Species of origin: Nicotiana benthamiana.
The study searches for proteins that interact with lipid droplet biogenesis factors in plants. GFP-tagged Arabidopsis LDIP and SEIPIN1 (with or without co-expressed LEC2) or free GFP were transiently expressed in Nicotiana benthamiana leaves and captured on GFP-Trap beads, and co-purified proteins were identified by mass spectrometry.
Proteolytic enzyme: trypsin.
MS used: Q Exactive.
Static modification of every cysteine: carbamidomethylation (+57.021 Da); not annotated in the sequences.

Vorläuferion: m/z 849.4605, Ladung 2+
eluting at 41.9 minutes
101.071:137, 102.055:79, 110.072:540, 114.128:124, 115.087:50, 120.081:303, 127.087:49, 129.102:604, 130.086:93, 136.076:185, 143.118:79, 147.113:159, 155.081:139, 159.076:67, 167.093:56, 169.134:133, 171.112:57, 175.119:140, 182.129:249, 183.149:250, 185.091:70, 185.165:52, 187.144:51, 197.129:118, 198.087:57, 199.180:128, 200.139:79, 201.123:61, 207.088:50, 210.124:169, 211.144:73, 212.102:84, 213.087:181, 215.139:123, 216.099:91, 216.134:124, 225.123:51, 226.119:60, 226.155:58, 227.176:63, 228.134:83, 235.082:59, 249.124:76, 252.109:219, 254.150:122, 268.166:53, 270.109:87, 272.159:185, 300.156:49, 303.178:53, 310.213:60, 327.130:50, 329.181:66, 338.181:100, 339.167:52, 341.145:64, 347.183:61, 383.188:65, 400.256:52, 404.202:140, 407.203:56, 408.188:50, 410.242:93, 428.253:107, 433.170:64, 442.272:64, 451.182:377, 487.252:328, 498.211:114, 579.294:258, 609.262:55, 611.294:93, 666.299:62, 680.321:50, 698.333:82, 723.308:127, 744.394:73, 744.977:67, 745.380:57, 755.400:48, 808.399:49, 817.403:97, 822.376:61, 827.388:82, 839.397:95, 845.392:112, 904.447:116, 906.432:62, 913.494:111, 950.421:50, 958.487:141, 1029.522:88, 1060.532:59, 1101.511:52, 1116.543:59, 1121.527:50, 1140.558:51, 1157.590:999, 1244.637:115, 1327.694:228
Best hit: SALVGLPGVNGLSTEQR
Reliability: 99%
Modified residues: none | Formula: C72H124N22O25 | Precursor mass error: -2.6 ppm | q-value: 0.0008 | Order taken from the database: S1-A2, G8-V9, N10-E15
Peaks accounted for:
1157.590: y11
579.294: y11++
1327.694: y13
272.159: b3
175.119: y1
101.071: immonium Q
254.150: b3-H2O
904.447: y8
428.253: b5
410.242: b5-H2O
102.055: immonium E
159.076: b2
1060.532: y10
268.166: int. GLP
303.178: y2
400.256: a5
1140.558: y11-NH3